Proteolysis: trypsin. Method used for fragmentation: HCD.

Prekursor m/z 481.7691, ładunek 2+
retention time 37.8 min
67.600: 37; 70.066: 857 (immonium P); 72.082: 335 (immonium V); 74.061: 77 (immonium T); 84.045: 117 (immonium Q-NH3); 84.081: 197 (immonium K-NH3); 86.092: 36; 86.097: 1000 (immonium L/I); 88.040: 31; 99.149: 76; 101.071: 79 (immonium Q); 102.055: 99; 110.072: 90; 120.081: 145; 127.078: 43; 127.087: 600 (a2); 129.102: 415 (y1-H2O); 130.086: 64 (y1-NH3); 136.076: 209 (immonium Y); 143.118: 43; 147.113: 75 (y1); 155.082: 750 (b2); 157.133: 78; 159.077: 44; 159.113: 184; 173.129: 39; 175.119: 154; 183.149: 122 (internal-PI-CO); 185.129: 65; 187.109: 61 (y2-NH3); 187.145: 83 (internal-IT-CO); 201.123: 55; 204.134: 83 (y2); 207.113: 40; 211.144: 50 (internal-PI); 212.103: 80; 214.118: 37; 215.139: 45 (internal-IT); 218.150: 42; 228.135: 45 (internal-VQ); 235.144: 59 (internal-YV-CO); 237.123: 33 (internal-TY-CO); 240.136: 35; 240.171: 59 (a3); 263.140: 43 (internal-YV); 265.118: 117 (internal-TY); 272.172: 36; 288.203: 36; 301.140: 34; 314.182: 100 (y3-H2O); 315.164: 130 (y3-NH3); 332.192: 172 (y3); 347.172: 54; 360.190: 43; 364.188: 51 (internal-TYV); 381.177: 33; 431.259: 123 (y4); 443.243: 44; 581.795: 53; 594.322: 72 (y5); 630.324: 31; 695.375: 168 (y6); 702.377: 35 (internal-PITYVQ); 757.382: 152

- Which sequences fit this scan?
  GPITYVQGK [confident]

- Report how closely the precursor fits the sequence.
  From the calculated m/z, 481.7689, an error of +0.4 ppm follows.

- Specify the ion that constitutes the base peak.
  At m/z 86.097: immonium L/I, corresponding to the immonium ion of leucine or isoleucine.